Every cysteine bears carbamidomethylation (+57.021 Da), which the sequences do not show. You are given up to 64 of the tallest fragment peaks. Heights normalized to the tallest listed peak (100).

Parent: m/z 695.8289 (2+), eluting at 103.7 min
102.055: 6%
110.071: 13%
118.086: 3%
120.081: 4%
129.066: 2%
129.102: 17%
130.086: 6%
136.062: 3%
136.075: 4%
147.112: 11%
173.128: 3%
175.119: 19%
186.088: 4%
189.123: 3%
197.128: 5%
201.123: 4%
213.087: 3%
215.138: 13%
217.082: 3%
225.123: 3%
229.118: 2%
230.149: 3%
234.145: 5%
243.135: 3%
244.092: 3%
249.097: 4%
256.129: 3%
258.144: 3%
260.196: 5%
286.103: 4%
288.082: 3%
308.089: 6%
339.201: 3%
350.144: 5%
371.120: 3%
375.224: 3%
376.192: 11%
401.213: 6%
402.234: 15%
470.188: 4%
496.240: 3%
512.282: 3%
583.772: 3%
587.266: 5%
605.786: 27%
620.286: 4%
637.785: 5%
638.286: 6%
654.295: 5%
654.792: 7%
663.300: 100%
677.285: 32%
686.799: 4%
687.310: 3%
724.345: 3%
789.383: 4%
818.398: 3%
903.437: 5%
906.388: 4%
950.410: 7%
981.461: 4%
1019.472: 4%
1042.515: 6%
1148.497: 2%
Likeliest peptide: ELETENYHDIK
Probability correct: 0.99
Modifications: none
Formula: C60H91N15O23
Calculated mass: 1389.6412 Da
Error: +1.5 ppm
Matched intensity: 20%
Bond coverage: 7 of 10
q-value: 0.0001
Protein match: Spectrin beta chain (sptbn1, A0AB13A3L2)
Residues: 408-418
Matched peaks:
102.055: 6% (a1)
110.071: 13% (immonium H)
118.086: 3% (unknown)
120.081: 4% (unknown)
129.066: 2% (unknown)
129.102: 17% (y1-H2O)
130.086: 6% (y1-NH3)
136.062: 3% (unknown)
136.075: 4% (immonium Y)
147.112: 11% (y1)
173.128: 3% (unknown)
175.119: 19% (unknown)
186.088: 4% (unknown)
189.123: 3% (unknown)
197.128: 5% (unknown)
201.123: 4% (unknown)
213.087: 3% (unknown)
215.138: 13% (a2)
217.082: 3% (unknown)
225.123: 3% (b2-H2O)
229.118: 2% (unknown)
230.149: 3% (unknown)
234.145: 5% (unknown)
243.135: 3% (b2)
244.092: 3% (unknown)
249.097: 4% (unknown)
256.129: 3% (unknown)
258.144: 3% (unknown)
260.196: 5% (y2)
286.103: 4% (unknown)
288.082: 3% (unknown)
308.089: 6% (unknown)
339.201: 3% (unknown)
350.144: 5% (unknown)
371.120: 3% (unknown)
375.224: 3% (y3)
376.192: 11% (unknown)
401.213: 6% (unknown)
402.234: 15% (unknown)
470.188: 4% (unknown)
496.240: 3% (unknown)
512.282: 3% (y4)
583.772: 3% (unknown)
587.266: 5% (unknown)
605.786: 27% (unknown)
620.286: 4% (unknown)
637.785: 5% (unknown)
638.286: 6% (unknown)
654.295: 5% (unknown)
654.792: 7% (unknown)
663.300: 100% (unknown)
677.285: 32% (unknown)
686.799: 4% (unknown)
687.310: 3% (precursor-NH3++)
724.345: 3% (unknown)
789.383: 4% (y6)
818.398: 3% (unknown)
903.437: 5% (unknown)
906.388: 4% (unknown)
950.410: 7% (unknown)
981.461: 4% (unknown)
1019.472: 4% (y8)
1042.515: 6% (unknown)
1148.497: 2% (unknown)

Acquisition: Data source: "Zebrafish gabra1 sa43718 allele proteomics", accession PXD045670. The sample derives from Danio rerio. Sample conditions: material: whole brain homogenate. Proteins were subjected to digestion with trypsin. The mass spectrometer was Q Exactive.